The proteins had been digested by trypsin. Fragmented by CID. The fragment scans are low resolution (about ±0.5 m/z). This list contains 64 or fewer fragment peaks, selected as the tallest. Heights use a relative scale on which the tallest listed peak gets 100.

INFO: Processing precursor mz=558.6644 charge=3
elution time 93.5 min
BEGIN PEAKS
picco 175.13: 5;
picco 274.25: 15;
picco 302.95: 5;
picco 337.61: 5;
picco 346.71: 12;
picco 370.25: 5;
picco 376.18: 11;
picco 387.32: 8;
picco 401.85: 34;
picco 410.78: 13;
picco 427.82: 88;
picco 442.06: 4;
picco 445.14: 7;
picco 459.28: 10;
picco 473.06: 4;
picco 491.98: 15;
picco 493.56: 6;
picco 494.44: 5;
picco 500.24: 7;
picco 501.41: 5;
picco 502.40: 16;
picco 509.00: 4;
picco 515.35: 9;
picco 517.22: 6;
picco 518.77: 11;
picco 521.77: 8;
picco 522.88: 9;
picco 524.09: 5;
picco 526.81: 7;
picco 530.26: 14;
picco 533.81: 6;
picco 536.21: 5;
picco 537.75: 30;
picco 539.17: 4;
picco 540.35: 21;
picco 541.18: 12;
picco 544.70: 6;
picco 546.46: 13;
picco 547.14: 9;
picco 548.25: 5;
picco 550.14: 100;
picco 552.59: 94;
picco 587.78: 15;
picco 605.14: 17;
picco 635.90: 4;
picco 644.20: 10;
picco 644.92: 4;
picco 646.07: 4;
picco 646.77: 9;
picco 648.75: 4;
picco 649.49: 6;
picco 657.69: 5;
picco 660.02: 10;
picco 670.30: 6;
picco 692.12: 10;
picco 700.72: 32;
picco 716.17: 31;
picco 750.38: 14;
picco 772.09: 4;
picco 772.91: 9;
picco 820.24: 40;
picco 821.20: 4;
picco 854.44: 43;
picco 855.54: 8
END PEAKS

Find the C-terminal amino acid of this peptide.
Arginine, symbol R.

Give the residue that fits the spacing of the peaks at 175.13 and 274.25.
It works out to 99.12, which fits valine (V) (residue mass 99.07).

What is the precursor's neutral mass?
By the relation M = (m/z − 1.00728) × 3, M is 1672.971 Da.

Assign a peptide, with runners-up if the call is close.
[TMT6plex]-DFLSQPSLGLLVR (confidence 0.99)

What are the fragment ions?
y1 at 175.13; y2 at 274.25; y4 at 500.24; y6 at 670.30; y8 at 854.44; y8++ at 427.82; b3 at 605.14; b4 at 692.12; b4++ at 346.71; b5 at 820.24; b6++ at 459.28; b9++ at 587.78; b10++ at 644.20; b11++ at 700.72; b12++ at 750.38; y5-H2O at 539.17; b8-H2O++ at 550.14; b2 or y9++ at 491.98; p-H2O+++ at 552.59; b5 isotope at 821.20; y8 isotope at 855.54

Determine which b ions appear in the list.
b3, b4, b5, b6, b9, b10, b11 and b12.

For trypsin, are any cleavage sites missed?
Missed sites: 0.